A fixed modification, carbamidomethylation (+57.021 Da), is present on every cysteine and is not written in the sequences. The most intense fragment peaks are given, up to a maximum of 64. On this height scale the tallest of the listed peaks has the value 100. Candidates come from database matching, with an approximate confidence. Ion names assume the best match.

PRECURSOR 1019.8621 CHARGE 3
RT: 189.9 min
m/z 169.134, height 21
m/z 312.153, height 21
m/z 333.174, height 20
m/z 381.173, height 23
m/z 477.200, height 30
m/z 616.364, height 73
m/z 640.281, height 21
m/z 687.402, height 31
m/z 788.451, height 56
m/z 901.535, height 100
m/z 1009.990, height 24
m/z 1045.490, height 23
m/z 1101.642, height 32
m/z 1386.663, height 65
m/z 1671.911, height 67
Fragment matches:
m/z 333.174: y3 +GEK
m/z 616.364: y6 +GLL
m/z 687.402: y7 +A
m/z 788.451: y8 +T
m/z 901.535: y9 +L
m/z 1101.642: y11 +SI
m/z 1671.911: y17
m/z 477.200: b4
m/z 1045.490: b9
m/z 1386.663: b12 +NNL
m/z 312.153: int PVD
Proposed sequence: VTM[Oxidation]EINQNVNNLPVDSTASILTAGLLGEK
Posterior probability: 90%
Runners-up: -
Mods: oxidation on M3
Calculated mass: 3056.5700 Da
Precursor error: -1.8 ppm
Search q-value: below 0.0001

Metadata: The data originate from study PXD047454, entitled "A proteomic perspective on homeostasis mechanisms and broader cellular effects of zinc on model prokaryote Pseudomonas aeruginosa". Source species: Pseudomonas aeruginosa PAO1. Sample conditions: material: cells; medium: M9 minimal medium; time: 16 h (mid-log phase). Proteolytic enzyme: trypsin. Which instrument? Q Exactive.